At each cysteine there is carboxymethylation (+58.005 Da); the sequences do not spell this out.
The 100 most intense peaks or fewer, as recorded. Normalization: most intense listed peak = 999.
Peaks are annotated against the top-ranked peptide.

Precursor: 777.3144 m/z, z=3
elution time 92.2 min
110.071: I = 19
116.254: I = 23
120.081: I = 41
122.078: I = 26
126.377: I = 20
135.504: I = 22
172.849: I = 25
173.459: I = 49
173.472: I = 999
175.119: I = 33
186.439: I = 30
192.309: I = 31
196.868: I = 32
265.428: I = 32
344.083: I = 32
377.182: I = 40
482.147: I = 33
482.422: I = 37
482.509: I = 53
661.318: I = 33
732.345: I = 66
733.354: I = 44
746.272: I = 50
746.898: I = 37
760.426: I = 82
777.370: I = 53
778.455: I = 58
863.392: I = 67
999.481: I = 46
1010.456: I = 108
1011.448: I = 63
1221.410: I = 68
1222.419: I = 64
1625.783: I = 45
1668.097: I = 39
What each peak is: 175.12 = y1 +R, 661.32 = y5, 732.35 = y6 +A, 863.39 = y7 +M, 1010.46 = y8 +F, 746.27 = b6, 1221.41 = b11, 110.07 = H immonium, 120.08 = F immonium, 733.35 = y6 iso1, 1222.42 = b11 iso1
Ranking:
  RECPSDECGAGVFMASHFDR: very likely, 90%
Error: +0.7 ppm
Intensity explained: 24%
Backbone bonds with an ion: 7 of 19
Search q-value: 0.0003
From protein: Ubiquitin-ribosomal protein eS31 fusion protein (RPS27A, P62979)
Position in protein: 119-138
Species: Homo sapiens
Measured neutral mass: 2328.921 Da
Stretches of unproven order: R1-D6, E7-G11, S16-D19

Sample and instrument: The origin of the sample is Homo sapiens. Conditions of this sample: material: immortalized podocytes, streptavidin pulldown. The protease used was trypsin. The spectra were recorded on Orbitrap Fusion.